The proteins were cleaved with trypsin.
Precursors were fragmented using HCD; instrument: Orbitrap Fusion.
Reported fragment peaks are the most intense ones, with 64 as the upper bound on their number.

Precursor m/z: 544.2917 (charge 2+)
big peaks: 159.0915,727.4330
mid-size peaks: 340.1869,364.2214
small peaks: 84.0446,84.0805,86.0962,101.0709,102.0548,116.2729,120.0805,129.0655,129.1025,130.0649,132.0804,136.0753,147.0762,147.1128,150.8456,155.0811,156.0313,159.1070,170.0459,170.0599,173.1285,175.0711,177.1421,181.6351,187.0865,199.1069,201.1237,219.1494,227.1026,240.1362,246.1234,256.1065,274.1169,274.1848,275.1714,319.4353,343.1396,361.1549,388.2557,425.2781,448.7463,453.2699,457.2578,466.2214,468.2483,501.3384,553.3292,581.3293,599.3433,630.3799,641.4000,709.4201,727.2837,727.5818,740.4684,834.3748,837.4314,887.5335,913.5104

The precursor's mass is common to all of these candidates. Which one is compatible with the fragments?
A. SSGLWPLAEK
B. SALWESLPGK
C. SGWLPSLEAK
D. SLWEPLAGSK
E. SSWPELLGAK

SSWPELLGAK, candidate E. Matched b and y ions per candidate: 4 for A, 1 for B, 1 for C, 2 for D and 11 for E.

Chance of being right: 0.99
Annotated peaks: 84.0446 is immonium E-H2O | 84.0805 is immonium K-NH3 | 86.0962 is immonium L/I | 101.0709 is internal-GA-CO | 102.0548 is immonium E | 129.0655 is internal-GA | 129.1025 is y1-H2O | 147.0762 is a2 | 147.1128 is y1 | 159.0915 is immonium W | 175.0711 is b2 | 199.1069 is internal-PE-CO | 201.1237 is y2-NH3 | 227.1026 is internal-PE | 246.1234 is internal-SW-CO | 256.1065 is internal-SW-H2O | 274.1169 is internal-SW | 275.1714 is y3 | 340.1869 is internal-PEL | 343.1396 is b3-H2O | 361.1549 is b3 | 364.2214 is y7++ | 388.2557 is y4 | 448.7463 is y8-NH3++ | 453.2699 is internal-PELL | 457.2578 is y8++ | 501.3384 is y5 | 581.3293 is internal-PELLGA | 630.3799 is y6 | 709.4201 is y7-H2O | 727.4330 is y7 | 913.5104 is y8